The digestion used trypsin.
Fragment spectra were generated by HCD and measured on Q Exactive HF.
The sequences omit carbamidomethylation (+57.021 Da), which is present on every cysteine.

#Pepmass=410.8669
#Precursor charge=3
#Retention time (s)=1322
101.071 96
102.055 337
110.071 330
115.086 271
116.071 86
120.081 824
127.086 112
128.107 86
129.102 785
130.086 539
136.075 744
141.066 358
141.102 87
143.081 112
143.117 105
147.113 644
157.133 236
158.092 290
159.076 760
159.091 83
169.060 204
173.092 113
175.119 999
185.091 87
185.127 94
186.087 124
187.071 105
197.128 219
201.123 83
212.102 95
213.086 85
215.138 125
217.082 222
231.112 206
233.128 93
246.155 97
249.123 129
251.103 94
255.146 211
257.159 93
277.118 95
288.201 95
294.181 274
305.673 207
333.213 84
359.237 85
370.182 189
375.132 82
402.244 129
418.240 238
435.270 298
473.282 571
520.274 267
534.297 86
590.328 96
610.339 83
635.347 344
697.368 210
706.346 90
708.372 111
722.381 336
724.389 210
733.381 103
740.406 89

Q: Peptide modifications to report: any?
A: Modifications to report: none.

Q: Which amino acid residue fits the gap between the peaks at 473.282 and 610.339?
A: They sit 137.057 apart, and that matches histidine (H) (residue mass 137.059).

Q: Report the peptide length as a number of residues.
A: Residues: 11.

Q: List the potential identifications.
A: DAEFASHALNR
Confidence: firm, 98%

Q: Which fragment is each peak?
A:
imm(E)	102.055
imm(H)	110.071
imm(F)	120.081
y_1-NH3	158.092
a_2	159.076
b_2-H2O	169.060
y_1	175.119
b_2	187.071
y_5^2	305.673
y_3	402.244
y_4	473.282
y_5	610.339
y_6	697.368

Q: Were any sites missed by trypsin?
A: Count: 0.